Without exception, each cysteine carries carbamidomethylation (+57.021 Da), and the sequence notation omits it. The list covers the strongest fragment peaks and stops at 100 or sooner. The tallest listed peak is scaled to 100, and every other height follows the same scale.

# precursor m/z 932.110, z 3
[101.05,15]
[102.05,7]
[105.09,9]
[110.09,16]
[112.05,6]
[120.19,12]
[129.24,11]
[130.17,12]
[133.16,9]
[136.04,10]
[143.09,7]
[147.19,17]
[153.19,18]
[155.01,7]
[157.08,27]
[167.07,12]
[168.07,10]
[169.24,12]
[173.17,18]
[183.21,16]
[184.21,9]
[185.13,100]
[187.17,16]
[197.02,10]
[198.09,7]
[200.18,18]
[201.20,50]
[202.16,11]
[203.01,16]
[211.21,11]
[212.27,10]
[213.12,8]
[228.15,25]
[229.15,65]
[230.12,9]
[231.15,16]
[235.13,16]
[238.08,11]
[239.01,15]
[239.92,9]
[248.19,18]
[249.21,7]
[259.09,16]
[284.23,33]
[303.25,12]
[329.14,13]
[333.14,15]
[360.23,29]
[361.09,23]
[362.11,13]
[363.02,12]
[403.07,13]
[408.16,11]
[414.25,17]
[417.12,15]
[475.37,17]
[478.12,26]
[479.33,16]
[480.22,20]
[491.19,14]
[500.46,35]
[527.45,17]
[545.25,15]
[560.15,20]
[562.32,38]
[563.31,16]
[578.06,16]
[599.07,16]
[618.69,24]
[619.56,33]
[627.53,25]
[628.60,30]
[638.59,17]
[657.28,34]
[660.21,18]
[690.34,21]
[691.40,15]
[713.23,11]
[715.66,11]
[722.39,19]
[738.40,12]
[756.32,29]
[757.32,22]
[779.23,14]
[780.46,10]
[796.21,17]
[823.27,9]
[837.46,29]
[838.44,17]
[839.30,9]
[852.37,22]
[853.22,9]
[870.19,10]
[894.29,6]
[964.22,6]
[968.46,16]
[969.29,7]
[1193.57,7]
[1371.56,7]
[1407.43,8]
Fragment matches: y1 +K (147.19), y4 +NTI (475.37), y5 +S (562.32), y6 +Q (690.34), y7 +F (837.46), y8 +M (968.46), b2 +EE (259.09), b5 +NFH (657.28), b5 2+ (329.14), b6 +V (756.32), b8 2+ +NE (500.46), b12 (1371.56), y5-NH3 (545.25), b7-H2O (852.37), a2 (231.15), immonium H (110.09), immonium F (120.19), y5 M+1 (563.31), y7 M+1 (838.44), b7-H2O M+1 (853.22), y8 M+1 (969.29)
Ranking:
  EENFHVNEATTVQVPMMFQSNTIK | 99%
Monoisotopic mass: 2793.3102 Da | Matched intensity: 23% | Backbone bonds with an ion: 11 of 23 | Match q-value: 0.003

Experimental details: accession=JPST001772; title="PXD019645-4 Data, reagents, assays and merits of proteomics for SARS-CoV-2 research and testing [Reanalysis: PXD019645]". Proteins were digested with trypsin. The measurements were made on Orbitrap Fusion Lumos. Fragment m/z values are accurate only to about 0.5.